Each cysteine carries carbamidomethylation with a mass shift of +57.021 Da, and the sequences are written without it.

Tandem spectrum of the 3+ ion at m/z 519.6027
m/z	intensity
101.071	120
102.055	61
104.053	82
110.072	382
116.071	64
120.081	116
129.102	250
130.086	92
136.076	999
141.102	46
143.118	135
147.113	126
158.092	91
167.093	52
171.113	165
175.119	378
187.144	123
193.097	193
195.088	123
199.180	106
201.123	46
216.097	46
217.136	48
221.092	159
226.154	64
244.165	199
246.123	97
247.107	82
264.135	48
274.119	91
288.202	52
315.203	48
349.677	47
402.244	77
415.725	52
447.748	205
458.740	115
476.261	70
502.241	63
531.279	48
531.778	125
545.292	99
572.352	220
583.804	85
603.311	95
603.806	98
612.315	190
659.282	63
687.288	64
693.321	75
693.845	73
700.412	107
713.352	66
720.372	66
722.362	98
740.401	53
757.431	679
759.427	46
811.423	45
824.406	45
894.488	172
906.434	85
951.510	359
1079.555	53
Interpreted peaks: 175.119: y1 | 288.202: y2 | 402.244: y3 | 572.352: y5 | 700.412: y6 | 757.431: y7 | 894.488: y8 | 447.748: y8^2+ | 951.510: y9 | 476.261: y9^2+ | 1079.555: y10 | 583.804: y11^2+ | 612.315: y12^2+ | 693.845: y13^2+ | 722.362: y14^2+ | 171.113: b2 | 158.092: y1-NH3 | 740.401: y7-NH3 | 531.778: y10-NH3^2+ | 603.311: y12-H2O^2+ | 603.806: y12-NH3^2+ | 713.352: y14-H2O^2+ | 143.118: a2 | 167.093: internal GH-CO | 193.097: internal GY-CO | 195.088: internal GH | 216.097: internal SQ | 221.092: internal GY | 101.071: imm. Q | 110.072: imm. H | 136.076: imm. Y
Candidate peptides:
1. IGYGSQGHGQGLNLR | 99%
Elemental formula: C66H105N23O21
Monoisotopic mass: 1555.7855 Da
Precursor error: +0.5 ppm
Cleavages seen: 13 of 14
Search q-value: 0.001
From protein: Ketol-acid reductoisomerase, mitochondrial (ilv-2, P38674)
Residues: 89-103
Organism: Neurospora crassa
Neutral mass: 1555.786 Da
Order not shown by the fragments: G11-L12

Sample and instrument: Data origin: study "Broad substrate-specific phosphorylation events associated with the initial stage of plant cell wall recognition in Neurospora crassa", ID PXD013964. This one is from Neurospora crassa. Sample conditions: strain: FGSC 2489; genotype: wild type; medium: Vogel's salts, pre-grown on 2% sucrose; treatment: glucomannodextrins; dose: 2 mM; time: 2 minute. Cleaved with trypsin. Which instrument? Q Exactive.